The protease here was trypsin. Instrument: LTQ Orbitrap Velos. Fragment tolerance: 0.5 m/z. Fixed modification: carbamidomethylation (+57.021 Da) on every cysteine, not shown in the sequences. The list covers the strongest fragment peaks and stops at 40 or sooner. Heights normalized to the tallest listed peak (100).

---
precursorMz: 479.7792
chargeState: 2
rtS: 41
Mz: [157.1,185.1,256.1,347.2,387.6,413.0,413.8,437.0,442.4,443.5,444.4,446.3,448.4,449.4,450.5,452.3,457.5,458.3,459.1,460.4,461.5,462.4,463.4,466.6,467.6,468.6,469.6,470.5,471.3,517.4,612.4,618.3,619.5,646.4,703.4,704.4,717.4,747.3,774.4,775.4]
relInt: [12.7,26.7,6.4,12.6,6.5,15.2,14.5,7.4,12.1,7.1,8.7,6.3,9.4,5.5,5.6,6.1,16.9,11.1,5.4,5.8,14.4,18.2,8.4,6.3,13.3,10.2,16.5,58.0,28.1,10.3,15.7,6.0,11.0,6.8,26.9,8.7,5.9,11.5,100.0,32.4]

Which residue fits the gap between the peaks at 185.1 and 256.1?
Here the gap is 71.0, a match for alanine (A) with its residue mass of 71.0.

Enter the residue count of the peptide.
Residues: 10.

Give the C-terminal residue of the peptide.
Lysine (K)

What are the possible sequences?
ALAGEAVSLK [99%]

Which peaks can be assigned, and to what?
a2+ 157.1
b2+ 185.1
b3+ 256.1
y3+ 347.2
y9++ 444.4
y4+ 446.3
precursor-H2O++ 470.5
y5+ 517.4
b7+ 612.4
y6+ 646.4
y7+ 703.4
y7+ isotope 704.4
y8+ 774.4
y8+ isotope 775.4

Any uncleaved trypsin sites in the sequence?
None present.